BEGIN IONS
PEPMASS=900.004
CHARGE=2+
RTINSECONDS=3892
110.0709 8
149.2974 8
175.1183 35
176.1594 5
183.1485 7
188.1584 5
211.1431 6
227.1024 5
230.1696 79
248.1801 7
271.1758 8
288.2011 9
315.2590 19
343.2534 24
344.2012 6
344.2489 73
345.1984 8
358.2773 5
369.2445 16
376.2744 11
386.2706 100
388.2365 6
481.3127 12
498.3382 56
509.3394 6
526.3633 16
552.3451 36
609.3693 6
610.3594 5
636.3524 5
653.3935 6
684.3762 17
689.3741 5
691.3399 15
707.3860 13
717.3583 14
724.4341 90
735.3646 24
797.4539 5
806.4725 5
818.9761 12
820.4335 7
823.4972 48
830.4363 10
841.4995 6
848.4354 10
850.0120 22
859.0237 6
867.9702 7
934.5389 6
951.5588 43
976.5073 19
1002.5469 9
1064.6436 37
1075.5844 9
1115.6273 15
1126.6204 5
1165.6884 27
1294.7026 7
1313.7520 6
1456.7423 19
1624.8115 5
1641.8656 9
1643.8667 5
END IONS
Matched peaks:
175.1183: y1+ +R
288.2011: y2+ +L
498.3382: y4+ +PI
724.4341: y6+ +PE
823.4972: y7+ +V
951.5588: y8+ +Q
1064.6436: y9+ +I
1165.6884: y10+ +T
386.2706: b1+ +(tmt)-R
735.3646: b4+ +PC(triox)T
976.5073: b6+ +IQ
1075.5844: b7+ +V
271.1758: y2-NH3+
481.3127: y4-NH3+
609.3693: y5-H2O+
610.3594: y5-NH3+
806.4725: y7-NH3+
934.5389: y8-NH3+
717.3583: b4-H2O+
830.4363: b5-H2O+
358.2773: a1+
183.1485: int PI-CO
211.1431: int PI
227.1024: int PE
230.1696: intact tag
Putative peptide: (tmt)-RPC(triox)TIQVPEPILR, 90%
Modifications: a TMT 6/10/11-plex tag on the N-terminus and trioxidation on C3; Elemental formula: C75[13C]4H136N21[15N]O23S; Calculated monoisotopic mass: 1797.9974 Da; Backbone bonds with an ion: 9 of 12; Order not fixed by the main ion series: P2-C3, P8-E9, P10-I11

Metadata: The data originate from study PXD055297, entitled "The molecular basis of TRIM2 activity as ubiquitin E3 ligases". Species in the dataset: Homo sapiens and Mus musculus. Sample conditions: method: TMT isobaric labelling, high pH reversed-phase fractionation, nanoLC-MS/MS DDA; fraction: fraction 10. Proteolytic enzyme: trypsin. The peptide ions were fragmented by HCD.